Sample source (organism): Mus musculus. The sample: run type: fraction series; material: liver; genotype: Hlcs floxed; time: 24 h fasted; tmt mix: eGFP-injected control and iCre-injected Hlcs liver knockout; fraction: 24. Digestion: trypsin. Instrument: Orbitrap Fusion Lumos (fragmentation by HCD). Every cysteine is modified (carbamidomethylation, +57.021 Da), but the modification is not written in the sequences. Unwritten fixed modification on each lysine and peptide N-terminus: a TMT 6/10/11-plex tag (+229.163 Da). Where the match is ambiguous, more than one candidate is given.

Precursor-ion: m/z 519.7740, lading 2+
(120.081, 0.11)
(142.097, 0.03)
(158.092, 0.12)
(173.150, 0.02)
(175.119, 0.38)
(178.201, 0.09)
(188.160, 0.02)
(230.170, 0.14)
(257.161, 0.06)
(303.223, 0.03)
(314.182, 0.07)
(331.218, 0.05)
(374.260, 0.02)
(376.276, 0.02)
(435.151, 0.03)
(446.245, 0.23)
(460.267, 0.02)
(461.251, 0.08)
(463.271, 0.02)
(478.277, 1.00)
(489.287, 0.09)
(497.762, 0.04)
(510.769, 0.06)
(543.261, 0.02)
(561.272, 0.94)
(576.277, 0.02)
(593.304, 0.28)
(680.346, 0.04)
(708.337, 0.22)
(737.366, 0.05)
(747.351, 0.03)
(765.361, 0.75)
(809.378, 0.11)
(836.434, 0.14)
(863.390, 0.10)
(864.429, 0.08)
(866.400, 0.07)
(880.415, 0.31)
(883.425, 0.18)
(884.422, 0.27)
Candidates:
1) TDDFGVR: almost certain
Modified residues: only the fixed ones
Monoisotopic mass: 1037.5345 Da
Error: -1.0 ppm
Measured neutral mass: 1037.533 Da
Labelled peaks:
* 120.081 = imm F
* 158.092 = y1-NH3
* 175.119 = y1
* 230.170 = cleaved tag
* 257.161 = y2-NH3
* 303.223 = a1
* 314.182 = y3-NH3
* 331.218 = b1
* 435.151 = int(DDFG)
* 446.245 = b2
* 460.267 = y4-H2O
* 461.251 = y4-NH3
* 478.277 = y4
* 510.769 = p-H2O(2+)
* 543.261 = b3-H2O
* 561.272 = b3
* 576.277 = y5-NH3
* 593.304 = y5
* 680.346 = a4
* 708.337 = b4
* 737.366 = a5
* 747.351 = b5-H2O
* 765.361 = b5
* 836.434 = a6
* 864.429 = b6